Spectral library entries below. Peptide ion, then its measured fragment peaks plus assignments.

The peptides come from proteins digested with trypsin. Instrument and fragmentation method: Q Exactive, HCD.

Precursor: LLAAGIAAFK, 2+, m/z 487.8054
120.081; 100 <imm(F)>
127.086; 4
129.102; 69 <y1-H2O>
130.065; 10
130.086; 20 <y1-NH3>
132.081; 6
136.076; 37
141.102; 6
143.118; 15 <GI-CO internal>
147.113; 19 <y1>
157.133; 10 <LA-CO internal>
158.092; 5
159.091; 13
169.133; 6
170.059; 5
171.112; 9 <GI internal>
173.128; 8
175.119; 28
177.102; 22
185.129; 6 <LA internal>
185.165; 6
187.144; 5
197.128; 7
199.180; 42 <a2>
201.123; 6
204.134; 9
205.097; 5
211.144; 5
227.175; 16 <b2>
242.150; 5 <AGI internal>
285.193; 5
294.181; 10 <y2>
313.186; 7 <LAAG internal>
351.203; 8
365.219; 7 <y3>
384.225; 5
436.254; 5 <y4>
606.362; 6 <y6>
677.398; 5 <y7>
748.434; 14 <y8>
P(correct): 0.99

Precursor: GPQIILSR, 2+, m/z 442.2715
120.081; 39
127.087; 72 <a2>
129.066; 11
129.102; 77
130.087; 16
131.081; 31
136.076; 41
141.102; 18
143.118; 8
147.112; 14
155.081; 43 <b2>
158.092; 28 <y1-NH3>
159.076; 7
159.091; 9
169.097; 11
169.133; 16
171.149; 8
172.108; 14
173.128; 7 <LS-CO internal>
175.119; 100 <y1>
183.149; 7
185.165; 15
196.145; 9
197.129; 12
199.180; 15 <II-CO internal>
201.124; 8 <LS internal>
213.159; 7
226.118; 20 <PQ internal>
227.175; 13 <II internal>
245.124; 14 <y2-NH3>
262.151; 15 <y2>
283.140; 22 <b3>
358.207; 8 <y3-NH3>
368.231; 9
375.235; 26 <y3>
387.195; 12
488.319; 59 <y4>
601.403; 49 <y5>
712.437; 18 <y6-NH3>
729.461; 32 <y6>
P(correct): 0.95